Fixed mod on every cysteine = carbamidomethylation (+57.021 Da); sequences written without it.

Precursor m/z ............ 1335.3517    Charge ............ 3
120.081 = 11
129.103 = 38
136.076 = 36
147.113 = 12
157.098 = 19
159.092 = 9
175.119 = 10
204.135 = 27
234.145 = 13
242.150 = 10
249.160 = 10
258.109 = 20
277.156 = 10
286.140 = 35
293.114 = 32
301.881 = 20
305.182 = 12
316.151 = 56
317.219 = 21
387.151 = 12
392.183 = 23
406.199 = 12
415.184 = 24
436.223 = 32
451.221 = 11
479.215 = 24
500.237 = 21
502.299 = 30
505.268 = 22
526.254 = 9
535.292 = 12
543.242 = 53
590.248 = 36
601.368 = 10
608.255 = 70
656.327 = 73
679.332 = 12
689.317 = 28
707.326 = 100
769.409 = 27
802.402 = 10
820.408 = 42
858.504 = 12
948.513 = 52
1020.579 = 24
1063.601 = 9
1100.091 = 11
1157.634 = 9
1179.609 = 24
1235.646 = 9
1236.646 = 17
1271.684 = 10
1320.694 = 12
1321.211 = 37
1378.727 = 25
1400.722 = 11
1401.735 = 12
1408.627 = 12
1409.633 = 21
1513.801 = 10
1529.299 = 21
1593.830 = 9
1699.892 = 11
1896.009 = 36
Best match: SDLYEVIQSTLDGLLCTSLPVWLENHTALTVVMASK
P(correct): 0.99
Competing matches: none
Modified residues: only the fixed ones | Theoretical neutral mass: 4003.0322 Da | Mass error: +0.3 ppm | Share of listed intensity explained: 61% | From protein: Trifunctional purine biosynthetic protein adenosine-3 (GART, P22102) | Taxon: Homo sapiens | Order not fixed by the main ion series: S1-L3, Q8-D12, G13-L14, L15-L19, P20-V21, T27-V31
Marked peaks:
120.081 = 11 "none"
129.103 = 38 "y1-H2O+"
136.076 = 36 "imm. Y"
147.113 = 12 "y1+"
157.098 = 19 "none"
159.092 = 9 "imm. W"
175.119 = 10 "none"
204.135 = 27 "none"
234.145 = 13 "y2+"
242.150 = 10 "IQ internal"
249.160 = 10 "LY-CO internal"
258.109 = 20 "none"
277.156 = 10 "LY internal"
286.140 = 35 "LDG internal"
293.114 = 32 "YE internal"
301.881 = 20 "none"
305.182 = 12 "y3+"
316.151 = 56 "b3+"
317.219 = 21 "none"
387.151 = 12 "none"
392.183 = 23 "DLY internal"
406.199 = 12 "LYE internal"
415.184 = 24 "none"
436.223 = 32 "y4+"
451.221 = 11 "a4+"
479.215 = 24 "b4+"
500.237 = 21 "none"
502.299 = 30 "none"
505.268 = 22 "LYEV internal"
526.254 = 9 "none"
535.292 = 12 "y5+"
543.242 = 53 "none"
590.248 = 36 "b5-H2O+"
601.368 = 10 "none"
608.255 = 70 "b5+"
656.327 = 73 "none"
679.332 = 12 "a6+"
689.317 = 28 "b6-H2O+"
707.326 = 100 "b6+"
769.409 = 27 "none"
802.402 = 10 "b7-H2O+"
820.408 = 42 "b7+"
858.504 = 12 "none"
948.513 = 52 "y17++"
1020.579 = 24 "y10+"
1063.601 = 9 "none"
1100.091 = 11 "none"
1157.634 = 9 "y11+"
1179.609 = 24 "none"
1235.646 = 9 "y22++"
1236.646 = 17 "none"
1271.684 = 10 "y12+"
1320.694 = 12 "y24++"
1321.211 = 37 "none"
1378.727 = 25 "none"
1400.722 = 11 "y13+"
1401.735 = 12 "y13+ 13C"
1408.627 = 12 "none"
1409.633 = 21 "none"
1513.801 = 10 "y14+"
1529.299 = 21 "none"
1593.830 = 9 "none"
1699.892 = 11 "y15+"
1896.009 = 36 "y17+"

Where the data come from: Sample species: Homo sapiens. Experimental condition: material: saliva; clinical group: healthy; fraction: 1. For digestion, trypsin was used. Fragmentation type: HCD.